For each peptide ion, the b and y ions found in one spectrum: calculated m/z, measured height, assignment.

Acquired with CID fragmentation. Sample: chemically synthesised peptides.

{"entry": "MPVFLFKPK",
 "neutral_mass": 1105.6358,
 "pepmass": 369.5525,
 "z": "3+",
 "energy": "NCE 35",
 "peak_mz": [439.78,488.30,519.33,779.48],
 "i": [3,100,1,2],
 "assignment": ["y7++","y8++","y4","y6"]}

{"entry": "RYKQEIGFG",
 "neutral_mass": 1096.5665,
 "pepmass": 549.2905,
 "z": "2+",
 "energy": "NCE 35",
 "peak_mz": [223.11,280.13,320.17,353.19,393.21,409.73,438.24,448.27,471.24,511.77,522.26,576.33,650.31,705.37,778.41,818.45,875.47,941.47],
 "i": [23,18,18,6,15,45,23,35,15,100,17,25,5,49,3,78,31,3],
 "assignment": ["y2","y3","b2","b5++","y4","b6++","b7++","b3","y8++","b8++","y5","b4","y6","b5","y7","b6","b7","y8"]}

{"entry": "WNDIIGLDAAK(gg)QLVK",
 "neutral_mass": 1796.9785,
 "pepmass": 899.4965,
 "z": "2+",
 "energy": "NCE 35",
 "peak_mz": [301.13,359.27,416.16,487.32,529.24,578.84,635.38,642.32,656.34,691.92,699.35,720.37,729.46,749.44,776.91,800.50,806.46,812.43,826.44,871.54,927.46,986.56,998.49,1069.53,1099.65,1156.67,1269.75,1311.67,1382.84,1439.73,1497.86,1552.81,1651.88],
 "i": [3,3,20,8,16,2,3,11,1,3,4,2,16,11,2,15,4,11,4,25,5,45,3,4,15,100,45,7,6,2,3,4,4],
 "assignment": ["b2","y3","b3","y4","b4","y10++","y11++","b5","b11++","y12++","b6","b12++","y5","y13++","b13++","y6","y14++","b7","b14++","y7","b8","y8","b9","b10","y9","y10","y11","b11","y12","b12","y13","b13","b14"]}

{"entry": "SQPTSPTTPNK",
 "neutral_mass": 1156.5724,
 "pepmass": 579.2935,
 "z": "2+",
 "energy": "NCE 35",
 "peak_mz": [216.10,358.21,414.20,471.75,501.23,657.36,744.39,800.38,845.44,942.49],
 "i": [34,7,2,100,3,8,6,5,2,69],
 "assignment": ["b2","y3","b4","y9++","b5","y6","y7","b8","y8","y9"]}

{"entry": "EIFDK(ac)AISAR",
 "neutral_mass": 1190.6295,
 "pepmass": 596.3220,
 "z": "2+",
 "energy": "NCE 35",
 "peak_mz": [175.12,243.13,246.16,333.19,344.21,390.20,401.72,446.27,473.75,475.26,505.23,517.31,531.80,675.33,687.41,746.37,802.44,859.46,946.49,949.51,1017.53,1062.59],
 "i": [3,5,9,100,2,2,4,30,1,46,4,34,5,6,9,10,15,26,6,25,3,7],
 "assignment": ["y1","b2","y2","y3","y6++","b3","y7++","y4","b8++","y8++","b4","y5","y9++","b5","y6","b6","y7","b7","b8","y8","b9","y9"]}